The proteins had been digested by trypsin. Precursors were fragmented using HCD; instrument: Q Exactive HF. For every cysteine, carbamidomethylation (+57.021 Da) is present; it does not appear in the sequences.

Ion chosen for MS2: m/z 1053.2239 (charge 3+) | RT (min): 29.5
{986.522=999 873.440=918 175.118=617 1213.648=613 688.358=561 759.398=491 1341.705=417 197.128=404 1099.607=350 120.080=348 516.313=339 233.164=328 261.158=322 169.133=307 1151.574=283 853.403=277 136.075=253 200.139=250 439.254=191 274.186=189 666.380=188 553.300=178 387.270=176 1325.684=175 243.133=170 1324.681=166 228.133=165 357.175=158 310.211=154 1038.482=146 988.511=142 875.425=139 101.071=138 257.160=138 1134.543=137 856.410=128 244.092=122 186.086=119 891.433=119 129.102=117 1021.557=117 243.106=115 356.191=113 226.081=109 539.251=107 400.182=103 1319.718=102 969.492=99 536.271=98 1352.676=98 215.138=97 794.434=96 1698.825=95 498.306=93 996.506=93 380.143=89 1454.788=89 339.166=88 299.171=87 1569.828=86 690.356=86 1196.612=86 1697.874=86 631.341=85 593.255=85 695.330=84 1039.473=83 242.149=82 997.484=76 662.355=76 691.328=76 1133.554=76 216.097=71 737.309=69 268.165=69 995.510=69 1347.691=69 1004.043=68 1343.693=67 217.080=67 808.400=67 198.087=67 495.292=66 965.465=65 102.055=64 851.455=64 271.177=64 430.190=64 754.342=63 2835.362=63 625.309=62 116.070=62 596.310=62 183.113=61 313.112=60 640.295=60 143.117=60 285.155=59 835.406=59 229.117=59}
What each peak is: 101.07 [immonium Q] | 102.06 [immonium E] | 120.08 [immonium F] | 136.08 [immonium Y] | 169.13 [PV-CO internal] | 175.12 [y_1] | 186.09 [NA internal] | 197.13 [PV internal] | 198.09 [TN-H2O internal] | 200.14 [NL-CO internal] | 215.14 [IE-CO internal] | 216.10 [TN internal] | 217.08 [DT internal] | 226.08 [EN-H2O internal] | 228.13 [NL internal] | 233.16 [a_2] | 242.15 [LQ internal] | 243.11 [QN internal] | 243.13 [IE internal] | 244.09 [EN internal] | 257.16 [y_2-NH3] | 261.16 [b_2] | 268.17 [GLP internal] | 274.19 [y_2] | 285.16 [VGAG internal] | 299.17 [LNA internal] | 310.21 [LPV internal] | 339.17 [IEN-H2O internal] | 356.19 [NLQ internal] | 357.18 [IEN internal] | 380.14 [YDT internal] | 387.27 [y_3] | 430.19 [DTNV internal] | 439.25 [PVIE internal] | 498.31 [y_4-H2O] | 516.31 [y_4] | 539.25 [b_4] | 631.34 [y_5] | 640.30 [b_5] | 662.36 [y_12-H2O++] | 666.38 [PVIENL internal] | 688.36 [y_6] | 737.31 [b_6-NH3] | 754.34 [b_6] | 759.40 [y_7] | 853.40 [b_7] | 856.41 [y_8-NH3] | 873.44 [y_8] | 969.49 [y_9-NH3] | 986.52 [y_9] | 1004.04 [y_18++] | 1038.48 [b_10] | 1099.61 [y_10] | 1133.55 [b_11-H2O] | 1134.54 [b_11-NH3] | 1151.57 [b_11] | 1196.61 [y_11-NH3] | 1213.65 [y_11] | 1324.68 [y_12-NH3] | 1325.68 [y_12-NH3 M+1] | 1341.71 [y_12] | 1347.69 [b_13] | 1454.79 [y_13] | 1697.87 [y_15]
Proposed peptides:
#1 FLYDTNVGAGLPVIENLQNLLNAGDELVR (99%)
PTMs: none
Chemical formula: C141H225N37O45
Theoretical neutral mass: 3156.6455 Da
Precursor mass error: +1.4 ppm
Backbone bonds with an ion: 22 of 28
Neutral mass: 3156.650 Da